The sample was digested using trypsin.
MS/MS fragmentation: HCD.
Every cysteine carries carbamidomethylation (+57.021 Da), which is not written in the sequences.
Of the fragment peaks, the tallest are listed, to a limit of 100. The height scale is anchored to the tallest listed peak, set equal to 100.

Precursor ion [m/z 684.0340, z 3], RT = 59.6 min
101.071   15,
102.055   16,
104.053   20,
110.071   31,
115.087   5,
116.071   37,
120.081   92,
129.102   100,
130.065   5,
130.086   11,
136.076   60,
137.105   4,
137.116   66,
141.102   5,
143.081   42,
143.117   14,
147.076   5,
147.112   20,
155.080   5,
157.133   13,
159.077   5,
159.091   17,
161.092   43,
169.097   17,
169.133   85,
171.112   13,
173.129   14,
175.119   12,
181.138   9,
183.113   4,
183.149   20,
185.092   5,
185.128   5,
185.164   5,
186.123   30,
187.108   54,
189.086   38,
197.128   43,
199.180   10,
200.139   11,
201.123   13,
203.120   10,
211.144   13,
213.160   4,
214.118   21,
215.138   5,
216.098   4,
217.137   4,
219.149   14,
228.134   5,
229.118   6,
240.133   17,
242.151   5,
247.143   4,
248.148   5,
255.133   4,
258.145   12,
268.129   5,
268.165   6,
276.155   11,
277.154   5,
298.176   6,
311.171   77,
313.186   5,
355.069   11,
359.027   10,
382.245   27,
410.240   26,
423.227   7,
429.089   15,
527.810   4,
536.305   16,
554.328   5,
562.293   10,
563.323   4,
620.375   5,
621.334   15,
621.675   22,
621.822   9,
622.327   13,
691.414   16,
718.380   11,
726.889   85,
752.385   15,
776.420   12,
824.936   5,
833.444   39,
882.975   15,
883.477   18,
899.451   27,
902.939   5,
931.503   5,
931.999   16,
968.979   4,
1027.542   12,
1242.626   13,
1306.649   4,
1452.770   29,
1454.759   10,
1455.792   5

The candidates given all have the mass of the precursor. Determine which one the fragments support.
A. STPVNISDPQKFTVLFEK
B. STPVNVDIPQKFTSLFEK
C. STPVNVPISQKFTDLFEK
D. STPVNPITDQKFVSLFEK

Select C (STPVNVPISQKFTDLFEK).

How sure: almost certain
Fragment ions: 147.11 (y1), 276.16 (y2), 423.23 (y3), 536.31 (y4), 752.39 (y6), 899.45 (y7), 1027.54 (y8), 1242.63 (y10), 621.82 (y10++), 1452.77 (y12), 726.89 (y12++), 776.42 (y13++), 833.44 (y14++), 882.98 (y15++), 931.50 (y16++), 621.33 (y16+++), 189.09 (b2), 129.10 (y1-H2O), 130.09 (y1-NH3), 718.38 (y12-NH3++), 824.94 (y14-NH3++), 268.13 (b3-H2O), 161.09 (a2), 258.15 (a3), 298.18 (TPV internal), 311.17 (PVN internal), 313.19 (VNV internal), 410.24 (PVNV internal), 554.33 (PISQK internal), 620.38 (PVNVPI internal), 101.07 (imm. Q), 102.06 (imm. E), 120.08 (imm. F), 622.33 (y10++ iso1), 883.48 (y15++ iso1)